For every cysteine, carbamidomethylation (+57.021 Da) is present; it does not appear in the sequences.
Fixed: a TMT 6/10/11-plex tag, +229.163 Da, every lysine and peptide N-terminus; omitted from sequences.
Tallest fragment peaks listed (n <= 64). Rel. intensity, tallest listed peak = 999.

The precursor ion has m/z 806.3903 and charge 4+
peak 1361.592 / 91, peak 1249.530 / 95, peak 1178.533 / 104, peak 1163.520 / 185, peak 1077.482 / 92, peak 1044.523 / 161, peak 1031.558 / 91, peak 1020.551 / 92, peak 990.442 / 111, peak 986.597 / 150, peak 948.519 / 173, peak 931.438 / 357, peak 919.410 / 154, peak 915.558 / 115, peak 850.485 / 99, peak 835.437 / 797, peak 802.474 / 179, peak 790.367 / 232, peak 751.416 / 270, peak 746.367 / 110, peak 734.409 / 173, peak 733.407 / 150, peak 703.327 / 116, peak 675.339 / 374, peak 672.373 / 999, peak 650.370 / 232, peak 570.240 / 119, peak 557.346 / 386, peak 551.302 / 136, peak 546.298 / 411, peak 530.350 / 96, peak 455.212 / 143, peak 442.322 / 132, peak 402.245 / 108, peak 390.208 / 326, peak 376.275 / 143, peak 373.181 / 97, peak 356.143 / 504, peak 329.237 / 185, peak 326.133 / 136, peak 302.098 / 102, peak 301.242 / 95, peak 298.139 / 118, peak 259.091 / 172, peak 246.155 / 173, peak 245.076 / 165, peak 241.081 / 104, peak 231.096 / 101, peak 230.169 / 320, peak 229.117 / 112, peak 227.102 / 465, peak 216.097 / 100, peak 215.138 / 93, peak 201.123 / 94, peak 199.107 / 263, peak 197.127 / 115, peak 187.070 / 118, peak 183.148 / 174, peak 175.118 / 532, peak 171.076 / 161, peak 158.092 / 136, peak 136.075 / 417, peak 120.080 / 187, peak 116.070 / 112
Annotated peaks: 175.118 = y1 +R | 390.208 = y3 +SQ | 546.298 = y5 +GV | 675.339 = y6 +E | 790.367 = y7 +D | 919.410 = y8 +E | 990.442 = y9 +A | 1077.482 = y10 +S | 1178.533 = y11 +T | 329.237 = b1 +V | 442.322 = b2 +L | 557.346 = b3 +D | 672.373 = b4 +N(+0.98) | 835.437 = b5 +Y | 948.519 = b6 +L | 158.092 = y1-NH3 | 373.181 = y3-NH3 | 1031.558 = b7-H2O | 301.242 = a1 | 187.070 = EG internal | 197.127 = LT-H2O internal | 199.107 = PE-CO internal | 201.123 = LD-CO internal | 215.138 = LT internal | 216.097 = SQ internal | 227.102 = PE internal | 229.117 = LD internal | 231.096 = ET internal | 241.081 = EE-H2O internal | 245.076 = DE internal | 259.091 = EE internal | 302.098 = DEG internal | 356.143 = PEE internal | 455.212 = PEEV internal | 570.240 = PEEVD internal | 136.075 = Y immonium | 230.169 = whole tag
Candidate sequences:
  VLDN(+0.98)YLTSPLPEEVDETSAEDEGVSQR - 0.99
Theoretical neutral mass: 3221.5302 Da
Error: +0.6 ppm
Explained intensity: 68%
Bond coverage: 15 of 26
Source protein: Chloride intracellular channel protein 1 (CLIC1, O00299)
Protein positions: 139-165
Organism: Homo sapiens
Precursor neutral mass: 3221.532 Da
Order not fixed by the main ion series: T7-E16, G23-V24, S25-Q26

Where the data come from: Sample origin: Homo sapiens. Sample details: strain: KKU-100; material: biliary tract cancer cells; extract: whole proteome. The proteins were cleaved with trypsin. Instrument | Q Exactive.